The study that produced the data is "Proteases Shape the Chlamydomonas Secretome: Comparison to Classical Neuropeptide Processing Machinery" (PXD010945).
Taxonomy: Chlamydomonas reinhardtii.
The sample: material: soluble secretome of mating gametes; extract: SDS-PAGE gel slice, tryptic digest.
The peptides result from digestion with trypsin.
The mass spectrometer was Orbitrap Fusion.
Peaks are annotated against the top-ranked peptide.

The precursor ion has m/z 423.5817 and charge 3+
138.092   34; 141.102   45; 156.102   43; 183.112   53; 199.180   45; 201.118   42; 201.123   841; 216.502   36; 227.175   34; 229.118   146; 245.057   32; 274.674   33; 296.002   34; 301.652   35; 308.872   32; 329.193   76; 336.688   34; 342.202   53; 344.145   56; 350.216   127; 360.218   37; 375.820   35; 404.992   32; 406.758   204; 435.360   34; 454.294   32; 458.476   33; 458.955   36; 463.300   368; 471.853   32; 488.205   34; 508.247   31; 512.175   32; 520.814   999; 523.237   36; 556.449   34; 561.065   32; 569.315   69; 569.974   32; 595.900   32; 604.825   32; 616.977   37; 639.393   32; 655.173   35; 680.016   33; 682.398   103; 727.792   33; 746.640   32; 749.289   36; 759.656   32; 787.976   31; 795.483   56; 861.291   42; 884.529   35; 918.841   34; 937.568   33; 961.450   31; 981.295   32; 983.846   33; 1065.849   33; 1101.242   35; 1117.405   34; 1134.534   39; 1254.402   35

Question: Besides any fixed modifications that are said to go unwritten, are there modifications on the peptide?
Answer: Negative.

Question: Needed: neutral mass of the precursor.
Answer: 1267.723 Da, found by subtracting 1.00728 from the m/z and multiplying the difference by 3.

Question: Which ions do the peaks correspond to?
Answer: y3 329.193 | y6++ 350.216 | y7++ 406.758 | y8++ 463.300 | y9++ 520.814 | b2 229.118 | b3 344.145 | y5-NH3 569.315 | y6-NH3 682.398 | y7-NH3 795.483 | y8-H2O++ 454.294 | a2 201.123 | int LL-CO 199.180 | int LL 227.175 | int LDL 342.202

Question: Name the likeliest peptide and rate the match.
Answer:
#1 DLDLLLTRPGR 0.99